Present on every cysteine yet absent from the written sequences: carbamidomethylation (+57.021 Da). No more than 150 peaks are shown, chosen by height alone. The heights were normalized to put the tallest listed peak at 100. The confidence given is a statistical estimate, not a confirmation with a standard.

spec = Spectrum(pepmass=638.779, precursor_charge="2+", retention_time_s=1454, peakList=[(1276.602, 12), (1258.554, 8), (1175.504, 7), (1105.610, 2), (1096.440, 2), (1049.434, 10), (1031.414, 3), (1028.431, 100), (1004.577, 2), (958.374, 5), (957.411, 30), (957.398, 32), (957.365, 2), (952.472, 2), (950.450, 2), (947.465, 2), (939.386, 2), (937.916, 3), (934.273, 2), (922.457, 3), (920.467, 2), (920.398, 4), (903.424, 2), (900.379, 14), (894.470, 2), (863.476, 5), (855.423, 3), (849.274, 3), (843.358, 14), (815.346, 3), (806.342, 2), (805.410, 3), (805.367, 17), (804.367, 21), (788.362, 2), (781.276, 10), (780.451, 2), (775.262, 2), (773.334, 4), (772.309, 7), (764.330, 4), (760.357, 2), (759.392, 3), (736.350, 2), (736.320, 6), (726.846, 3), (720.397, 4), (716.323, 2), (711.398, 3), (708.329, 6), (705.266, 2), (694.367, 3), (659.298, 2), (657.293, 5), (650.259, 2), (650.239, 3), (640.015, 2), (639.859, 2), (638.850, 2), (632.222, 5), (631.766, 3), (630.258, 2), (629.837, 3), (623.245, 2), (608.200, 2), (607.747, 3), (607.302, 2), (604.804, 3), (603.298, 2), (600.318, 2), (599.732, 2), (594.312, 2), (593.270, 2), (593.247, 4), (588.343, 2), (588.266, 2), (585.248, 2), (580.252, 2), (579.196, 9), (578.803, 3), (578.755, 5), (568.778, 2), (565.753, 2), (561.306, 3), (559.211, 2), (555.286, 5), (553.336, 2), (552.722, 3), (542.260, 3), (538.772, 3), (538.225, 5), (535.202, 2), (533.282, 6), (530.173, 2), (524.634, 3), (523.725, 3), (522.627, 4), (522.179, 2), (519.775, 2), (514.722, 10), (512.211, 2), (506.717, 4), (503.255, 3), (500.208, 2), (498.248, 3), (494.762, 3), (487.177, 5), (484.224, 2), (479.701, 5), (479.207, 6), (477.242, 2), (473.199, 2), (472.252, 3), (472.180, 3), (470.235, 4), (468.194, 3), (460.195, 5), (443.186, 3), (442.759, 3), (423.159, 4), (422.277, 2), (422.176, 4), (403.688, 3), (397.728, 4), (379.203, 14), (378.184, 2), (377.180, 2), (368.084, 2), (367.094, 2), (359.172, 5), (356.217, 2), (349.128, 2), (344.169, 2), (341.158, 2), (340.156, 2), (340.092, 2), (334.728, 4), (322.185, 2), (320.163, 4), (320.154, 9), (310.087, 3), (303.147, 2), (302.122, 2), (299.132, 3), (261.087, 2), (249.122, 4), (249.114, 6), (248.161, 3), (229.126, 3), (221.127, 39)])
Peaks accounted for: y2 +TK 248.16 | y3 +M 379.20 | y4 +Y 542.26 | y5 +D 657.29 | y6 +D 772.31 | y7 +A 843.36 | y7++ 422.18 | y8 +G 900.38 | y9 +G 957.40 | y9++ 479.21 | y10 +A 1028.43 | y10++ 514.72 | y11 +F 1175.50 | y11++ 588.27 | b2 +TF 249.12 | b3 +A 320.16 | b4 +G 377.18 | y9-H2O 939.39 | b4-H2O 359.17 | a2 221.13 | prec-NH3++ 630.26
Best candidate: TFAGGADDYMTK (99%)
Elemental formula: C55H81N13O20S; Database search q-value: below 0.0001; Protein match: Cell cycle transcriptional regulator CtrA (ctrA, B8H358); Location: 90-101; Organism: Caulobacter vibrioides

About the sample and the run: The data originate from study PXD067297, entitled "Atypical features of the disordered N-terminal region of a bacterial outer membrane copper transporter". organism=Caulobacter vibrioides NA1000. Experimental condition: strain: NA1000; medium: PYE. Proteins were subjected to digestion with trypsin. Instrument used: timsTOF Pro.